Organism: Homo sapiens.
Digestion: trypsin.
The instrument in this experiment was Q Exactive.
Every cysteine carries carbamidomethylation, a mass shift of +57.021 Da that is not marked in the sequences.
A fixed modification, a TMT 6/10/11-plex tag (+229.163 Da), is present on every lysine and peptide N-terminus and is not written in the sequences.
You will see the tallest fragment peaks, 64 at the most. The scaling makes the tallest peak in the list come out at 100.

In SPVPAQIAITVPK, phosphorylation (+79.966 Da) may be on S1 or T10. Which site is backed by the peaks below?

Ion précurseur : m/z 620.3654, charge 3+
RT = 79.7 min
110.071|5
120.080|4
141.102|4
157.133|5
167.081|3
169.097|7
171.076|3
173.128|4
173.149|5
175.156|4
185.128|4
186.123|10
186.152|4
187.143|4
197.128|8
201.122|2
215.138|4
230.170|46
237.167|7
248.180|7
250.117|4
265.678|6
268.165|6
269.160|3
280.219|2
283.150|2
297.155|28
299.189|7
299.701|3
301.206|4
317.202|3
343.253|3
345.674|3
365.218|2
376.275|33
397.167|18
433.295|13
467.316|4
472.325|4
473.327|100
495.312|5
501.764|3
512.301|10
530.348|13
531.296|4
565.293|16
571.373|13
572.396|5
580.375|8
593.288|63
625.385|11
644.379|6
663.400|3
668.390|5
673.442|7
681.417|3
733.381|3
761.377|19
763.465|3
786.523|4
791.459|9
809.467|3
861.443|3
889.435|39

The peptide is S[+79.9663]PVPAQIAITVPK, with the modification on S1. The ions b3 at 593.288, b5 at 761.377 and b6 at 889.435 fit S1 and not T10.

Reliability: 0.99
Identified fragments:
m/z 376.275: y1
m/z 473.327: y2
m/z 237.167: y2 2+
m/z 572.396: y3
m/z 673.442: y4
m/z 786.523: y5
m/z 397.167: b1
m/z 593.288: b3
m/z 761.377: b5
m/z 889.435: b6
m/z 625.385: y10-NH3 2+
m/z 495.312: b3-H3PO4
m/z 663.400: b5-H3PO4
m/z 791.459: b6-H3PO4
m/z 565.293: a3
m/z 733.381: a5
m/z 861.443: a6
m/z 141.102: internal PA-CO
m/z 157.133: internal IA-CO
m/z 169.097: internal PA
m/z 173.128: internal TV-CO
m/z 185.128: internal IA
m/z 187.143: internal IT-CO
m/z 197.128: internal PV
m/z 201.122: internal TV
m/z 215.138: internal IT
m/z 268.165: internal VPA
m/z 297.155: internal PAQ
m/z 365.218: internal PVPA
m/z 230.170: whole tag